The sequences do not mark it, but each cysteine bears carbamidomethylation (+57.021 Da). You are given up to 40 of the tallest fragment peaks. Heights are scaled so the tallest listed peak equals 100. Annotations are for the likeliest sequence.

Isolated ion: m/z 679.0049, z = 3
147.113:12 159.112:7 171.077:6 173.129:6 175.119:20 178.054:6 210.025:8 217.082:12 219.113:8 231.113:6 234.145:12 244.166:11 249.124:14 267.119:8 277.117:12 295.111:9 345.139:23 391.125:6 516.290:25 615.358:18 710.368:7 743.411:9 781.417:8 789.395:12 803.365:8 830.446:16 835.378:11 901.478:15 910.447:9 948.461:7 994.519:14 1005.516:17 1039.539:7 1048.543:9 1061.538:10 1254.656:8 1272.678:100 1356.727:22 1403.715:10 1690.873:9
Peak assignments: y1 (147.113); b2 (217.082); y2 (234.145); b3 (345.139); y15^2 (789.395); y9 (1005.516); y12 (1272.678); y13 (1403.715); y16 (1690.873)
Interpretation: TDQISSMPGINEATKVESK
P(correct): 90%
Modified residues: none | Monoisotopic mass: 2033.9939 Da | Matched intensity: 38% | Bond coverage: 8 of 18 | Organism: Saccharomyces cerevisiae | Neutral mass: 2033.993 Da | Stretches of unproven order: T1-D2, P8-I10, N11-E17

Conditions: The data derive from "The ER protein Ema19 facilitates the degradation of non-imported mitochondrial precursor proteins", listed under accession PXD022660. Organisms in this study: Chlamydomonas reinhardtii and Saccharomyces cerevisiae. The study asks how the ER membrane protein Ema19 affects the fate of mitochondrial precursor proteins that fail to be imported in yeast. Experimental condition: material: cell lysate; medium: full medium with 2% glucose; extract: GFP-Trap co-immunoprecipitation, on-bead tryptic digest. For digestion, trypsin was used. Instrument of acquisition: Q Exactive HF. The peak lists were processed by MaxQuant, which moves fragments of known charge to their 1+ m/z.